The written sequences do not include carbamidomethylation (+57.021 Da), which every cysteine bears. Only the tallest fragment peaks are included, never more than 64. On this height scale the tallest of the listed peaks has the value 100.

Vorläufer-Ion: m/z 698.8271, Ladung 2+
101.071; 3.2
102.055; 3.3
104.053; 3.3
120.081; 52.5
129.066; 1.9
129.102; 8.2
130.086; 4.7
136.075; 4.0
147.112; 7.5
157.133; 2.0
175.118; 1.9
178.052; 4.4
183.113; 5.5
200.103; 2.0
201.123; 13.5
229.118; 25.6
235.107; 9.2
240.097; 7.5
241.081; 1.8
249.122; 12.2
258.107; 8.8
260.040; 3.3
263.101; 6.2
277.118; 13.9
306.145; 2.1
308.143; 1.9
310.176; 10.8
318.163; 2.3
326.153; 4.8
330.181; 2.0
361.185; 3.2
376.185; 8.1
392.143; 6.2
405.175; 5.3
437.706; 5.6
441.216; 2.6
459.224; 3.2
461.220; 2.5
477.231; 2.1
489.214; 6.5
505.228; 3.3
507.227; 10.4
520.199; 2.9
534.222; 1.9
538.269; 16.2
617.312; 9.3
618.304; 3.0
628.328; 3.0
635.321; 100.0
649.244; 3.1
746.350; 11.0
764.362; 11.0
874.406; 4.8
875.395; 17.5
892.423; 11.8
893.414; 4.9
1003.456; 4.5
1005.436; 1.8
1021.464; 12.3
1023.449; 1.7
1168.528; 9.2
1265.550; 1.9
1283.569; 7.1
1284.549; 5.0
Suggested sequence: IDFEQEPPMYK
Confidence: confident, 99%
PTMs: none; Chemical formula: C64H93N13O20S; Calculated mass: 1395.6381 Da; Error: +1.1 ppm; Share of listed intensity explained: 85%; Backbone bonds with an ion: 10 of 10; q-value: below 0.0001; Protein: Oligopeptide ABC transporter ATP-binding protein (BATR1942_03365, A0ABM5LUV5); Protein positions: 299-309; Taxon: Bacillus atrophaeus; Precursor neutral mass: 1395.640 Da
Assigned peaks:
101.071 immonium Q
102.055 immonium E
104.053 immonium M
120.081 immonium F
129.102 y1-H2O
130.086 y1-NH3
136.075 immonium Y
147.112 y1
201.123 a2
229.118 b2
235.107 DF-CO internal
240.097 EQ-H2O internal
249.122 FE-CO internal
258.107 EQ internal
263.101 DF internal
277.118 FE internal
310.176 y2
318.163 y5²⁺
326.153 PPM internal
376.185 b3
392.143 DFE internal
405.175 FEQ internal
437.706 y7-H2O²⁺
441.216 y3
477.231 a4
489.214 PPMY internal
505.228 b4
520.199 DFEQ internal
534.222 FEQE internal
538.269 y4
635.321 y5
746.350 y6-H2O
764.362 y6
874.406 y7-H2O
875.395 y7-NH3
892.423 y7
1003.456 y8-H2O
1021.464 y8
1168.528 y9
1265.550 y10-H2O
1283.569 y10

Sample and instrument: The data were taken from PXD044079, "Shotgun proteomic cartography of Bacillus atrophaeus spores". The sample was prepared from Bacillus atrophaeus ATCC 9372. Proteins were subjected to digestion with trypsin. Analysis was carried out on Q Exactive HF.